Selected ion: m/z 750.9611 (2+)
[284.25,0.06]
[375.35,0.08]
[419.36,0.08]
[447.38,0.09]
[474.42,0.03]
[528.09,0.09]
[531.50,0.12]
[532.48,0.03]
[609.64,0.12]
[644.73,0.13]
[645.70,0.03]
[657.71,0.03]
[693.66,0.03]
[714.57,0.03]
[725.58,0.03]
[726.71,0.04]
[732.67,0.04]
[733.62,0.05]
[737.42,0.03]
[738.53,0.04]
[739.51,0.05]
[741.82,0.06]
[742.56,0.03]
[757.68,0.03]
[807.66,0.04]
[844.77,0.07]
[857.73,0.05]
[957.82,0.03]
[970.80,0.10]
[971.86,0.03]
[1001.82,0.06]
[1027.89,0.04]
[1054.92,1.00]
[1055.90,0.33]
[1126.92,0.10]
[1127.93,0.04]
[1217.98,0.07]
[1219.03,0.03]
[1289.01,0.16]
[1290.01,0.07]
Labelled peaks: 375.35 (y3) | 474.42 (y4) | 531.50 (y5) | 644.73 (y6) | 757.68 (y7) | 844.77 (y8) | 957.82 (y9) | 1054.92 (y10) | 528.09 (y10(2+)) | 1217.98 (y11) | 609.64 (y11(2+)) | 1289.01 (y12) | 447.38 (b4) | 657.71 (b6) | 857.73 (b8) | 970.80 (b9) | 1027.89 (b10) | 1126.92 (b11) | 726.71 (b7-18) | 419.36 (a4) | 532.48 (y5 iso1) | 645.70 (y6 iso1) | 971.86 (b9 iso1) | 1055.90 (y10 iso1) | 1127.93 (b11 iso1) | 1219.03 (y11 iso1) | 1290.01 (y12 iso1)
Candidate sequences:
1. IVAYPLSLLGVSIR | 99%
Elemental formula: C71H121N17O18 | Monoisotopic mass: 1499.9076 Da | Error: +0.1 ppm | Backbone bonds with an ion: 10 of 13 | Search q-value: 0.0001 | Observed mass: 1499.908 Da | Order not shown by the fragments: I1-V2, S12-R14

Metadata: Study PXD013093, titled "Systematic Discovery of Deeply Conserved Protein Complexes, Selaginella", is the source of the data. Material from Selaginella moellendorffii was analysed. Experimental condition: run type: fraction series; material: green tissue; extract: native protein extract, size exclusion chromatography; fraction: SEC fraction 20. Digestion protease: trypsin. Instrument: Orbitrap Fusion Lumos. Fragment m/z values are accurate only to about 0.5.